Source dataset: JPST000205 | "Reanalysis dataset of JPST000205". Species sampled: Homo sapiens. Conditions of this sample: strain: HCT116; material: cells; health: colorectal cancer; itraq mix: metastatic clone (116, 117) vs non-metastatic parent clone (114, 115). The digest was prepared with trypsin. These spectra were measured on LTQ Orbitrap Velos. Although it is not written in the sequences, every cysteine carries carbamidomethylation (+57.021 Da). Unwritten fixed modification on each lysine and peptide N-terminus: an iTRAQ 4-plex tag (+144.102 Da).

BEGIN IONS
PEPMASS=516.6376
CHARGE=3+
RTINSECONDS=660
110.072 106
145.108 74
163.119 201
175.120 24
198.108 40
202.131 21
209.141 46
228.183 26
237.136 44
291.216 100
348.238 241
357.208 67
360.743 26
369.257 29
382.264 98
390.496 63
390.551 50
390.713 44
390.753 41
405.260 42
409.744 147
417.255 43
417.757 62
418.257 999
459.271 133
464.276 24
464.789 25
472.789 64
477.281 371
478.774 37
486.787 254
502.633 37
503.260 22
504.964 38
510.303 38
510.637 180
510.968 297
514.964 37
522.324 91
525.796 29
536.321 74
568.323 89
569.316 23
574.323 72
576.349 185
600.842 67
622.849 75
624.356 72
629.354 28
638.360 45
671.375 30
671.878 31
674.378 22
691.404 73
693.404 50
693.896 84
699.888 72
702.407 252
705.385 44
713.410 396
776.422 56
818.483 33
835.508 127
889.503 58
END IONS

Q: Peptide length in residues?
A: Residue count: 9.

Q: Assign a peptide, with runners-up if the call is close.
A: RFKDHVEGK, probability 99%

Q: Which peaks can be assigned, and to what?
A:
- 291.216: y1
- 348.238: y2
- 477.281: y3
- 576.349: y4
- 713.410: y5
- 357.208: y5++
- 624.356: y8++
- 360.743: b3++
- 835.508: b4
- 418.257: b4++
- 486.787: b5++
- 536.321: b6++
- 600.842: b7++
- 629.354: b8++
- 459.271: y3-H2O
- 818.483: b4-NH3
- 409.744: b4-NH3++
- 510.637: precursor-H2O+++
- 510.968: precursor-NH3+++
- 209.141: int HV-CO
- 237.136: int HV
- 110.072: imm. H
- 145.108: tag ion

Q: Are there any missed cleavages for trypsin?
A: The chain stayed uncut after R1 and K3, which makes 2.

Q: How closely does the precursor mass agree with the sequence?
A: The calculated m/z is 516.6388, so the error is -2.3 ppm.